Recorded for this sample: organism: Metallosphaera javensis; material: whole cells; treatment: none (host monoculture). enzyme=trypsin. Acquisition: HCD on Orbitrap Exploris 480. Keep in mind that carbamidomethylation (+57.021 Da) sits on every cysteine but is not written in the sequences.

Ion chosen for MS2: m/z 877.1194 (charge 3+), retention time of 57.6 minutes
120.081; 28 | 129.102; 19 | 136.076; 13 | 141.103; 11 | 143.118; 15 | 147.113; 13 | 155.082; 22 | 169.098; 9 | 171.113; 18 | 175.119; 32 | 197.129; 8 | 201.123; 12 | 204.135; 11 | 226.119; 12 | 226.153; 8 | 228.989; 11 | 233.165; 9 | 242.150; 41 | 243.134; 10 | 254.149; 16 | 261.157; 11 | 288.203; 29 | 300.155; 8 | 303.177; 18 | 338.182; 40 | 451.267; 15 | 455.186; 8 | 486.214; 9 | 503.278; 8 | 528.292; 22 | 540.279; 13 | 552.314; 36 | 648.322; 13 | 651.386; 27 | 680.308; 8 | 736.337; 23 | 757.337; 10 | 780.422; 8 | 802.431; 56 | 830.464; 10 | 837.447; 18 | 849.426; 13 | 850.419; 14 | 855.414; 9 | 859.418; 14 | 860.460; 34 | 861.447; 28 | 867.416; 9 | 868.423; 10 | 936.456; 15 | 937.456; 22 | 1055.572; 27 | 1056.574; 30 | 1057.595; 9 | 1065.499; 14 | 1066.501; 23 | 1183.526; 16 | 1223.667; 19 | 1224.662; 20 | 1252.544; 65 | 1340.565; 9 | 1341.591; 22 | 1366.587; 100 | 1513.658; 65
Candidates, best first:
- ISNPQPDNQIGLEPAPGVPSSDVIGK, probable
Elemental formula: C114H185N31O40; Calculated mass: 2628.3395 Da; Error: -1.2 ppm; Intensity explained: 19%; Bonds covered: 7 of 25; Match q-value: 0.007; Observed mass: 2628.336 Da
Interpreted peaks: 802.431 = y8; 1056.574 = y11 M+1; 1055.572 = y11; 528.292 = y11++; 1224.662 = y13 M+1; 129.102 = y1-H2O; 1223.667 = y13; 540.279 = b5; 147.113 = y1; 201.123 = b2; 204.135 = y2